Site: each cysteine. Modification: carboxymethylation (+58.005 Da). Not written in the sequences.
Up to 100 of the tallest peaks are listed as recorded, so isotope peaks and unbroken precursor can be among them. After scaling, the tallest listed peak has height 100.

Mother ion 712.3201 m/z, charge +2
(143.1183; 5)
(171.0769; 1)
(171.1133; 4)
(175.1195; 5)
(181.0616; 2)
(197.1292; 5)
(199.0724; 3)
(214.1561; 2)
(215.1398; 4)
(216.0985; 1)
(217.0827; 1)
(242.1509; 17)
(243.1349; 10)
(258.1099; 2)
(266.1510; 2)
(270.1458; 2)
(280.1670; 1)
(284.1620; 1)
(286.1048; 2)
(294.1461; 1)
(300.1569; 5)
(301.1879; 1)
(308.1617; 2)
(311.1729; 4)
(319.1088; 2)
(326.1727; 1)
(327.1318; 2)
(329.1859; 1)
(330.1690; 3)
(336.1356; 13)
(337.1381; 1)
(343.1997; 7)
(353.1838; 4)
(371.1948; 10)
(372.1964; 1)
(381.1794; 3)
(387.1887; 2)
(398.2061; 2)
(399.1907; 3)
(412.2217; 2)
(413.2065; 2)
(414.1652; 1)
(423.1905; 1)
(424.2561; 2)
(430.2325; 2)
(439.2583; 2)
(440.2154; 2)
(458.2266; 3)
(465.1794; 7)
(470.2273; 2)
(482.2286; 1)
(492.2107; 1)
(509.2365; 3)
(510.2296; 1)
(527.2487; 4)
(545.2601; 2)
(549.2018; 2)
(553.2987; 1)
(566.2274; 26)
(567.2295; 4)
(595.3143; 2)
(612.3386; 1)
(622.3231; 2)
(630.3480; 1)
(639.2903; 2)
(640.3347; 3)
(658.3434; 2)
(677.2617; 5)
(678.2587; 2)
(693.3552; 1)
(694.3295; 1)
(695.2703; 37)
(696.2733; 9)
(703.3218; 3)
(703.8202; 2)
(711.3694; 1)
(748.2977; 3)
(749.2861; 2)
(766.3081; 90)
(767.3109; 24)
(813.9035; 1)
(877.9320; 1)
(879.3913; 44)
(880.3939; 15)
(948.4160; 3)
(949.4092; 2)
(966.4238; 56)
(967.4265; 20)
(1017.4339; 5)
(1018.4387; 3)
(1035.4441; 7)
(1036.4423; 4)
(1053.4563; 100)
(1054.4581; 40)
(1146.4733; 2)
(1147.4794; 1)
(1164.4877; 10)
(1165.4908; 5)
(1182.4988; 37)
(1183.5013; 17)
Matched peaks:
- y_1, 175.1195
- y_2, 336.1356
- y_3, 465.1794
- y_4, 566.2274
- y_5, 695.2703
- y_6, 766.3081
- y_7, 879.3913
- y_8, 966.4238
- y_9, 1053.4563
- y_10, 1182.4988
- b_3, 242.1509
- b_4, 371.1948
- b_5, 458.2266
- b_6, 545.2601
- b_7, 658.3434
- y_2-NH3, 319.1088
- y_4-NH3, 549.2018
- y_5-H2O, 677.2617
- y_6-H2O, 748.2977
- y_6-NH3, 749.2861
- y_8-H2O, 948.4160
- y_9-H2O, 1035.4441
- y_10-H2O, 1164.4877
- y_11-H2O(2+), 639.2903
- b_4-H2O, 353.1838
- b_5-H2O, 440.2154
- b_6-H2O, 527.2487
- b_7-H2O, 640.3347
- a_3, 214.1561
- a_4, 343.1997
- a_5, 430.2325
- a_7, 630.3480
- parent-H2O(2+), 703.3218
- int(GL-CO), 143.1183
- int(GL), 171.1133
- int(ES-H2O), 199.0724
- int(LE-CO), 215.1398
- int(ES), 217.0827
- int(LE), 243.1349
- int(GLE), 300.1569
- int(LES), 330.1690
- int(GLES), 387.1887
- y_2 M+1, 337.1381
- b_4 M+1, 372.1964
- y_4 M+1, 567.2295
- y_5-H2O M+1, 678.2587
- y_5 M+1, 696.2733
- parent-H2O(2+) M+1, 703.8202
- y_6 M+1, 767.3109
- y_7 M+1, 880.3939
- y_8 M+1, 967.4265
- y_9-H2O M+1, 1036.4423
- y_9 M+1, 1054.4581
- y_10-H2O M+1, 1165.4908
- y_10 M+1, 1183.5013
Potential peptides:
1. AGLESSLAETECR (prob. 99%)
Modified residues: only the fixed ones | Precursor mass error: -2.8 ppm | Intensity explained: 89% | Cleavages seen: 10 of 12 | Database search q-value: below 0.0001

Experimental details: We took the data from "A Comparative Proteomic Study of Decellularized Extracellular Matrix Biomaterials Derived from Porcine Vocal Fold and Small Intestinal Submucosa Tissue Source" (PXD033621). The biological source of the sample is Sus scrofa. The sample was digested using trypsin. Tandem mass spectra were obtained on Orbitrap Fusion.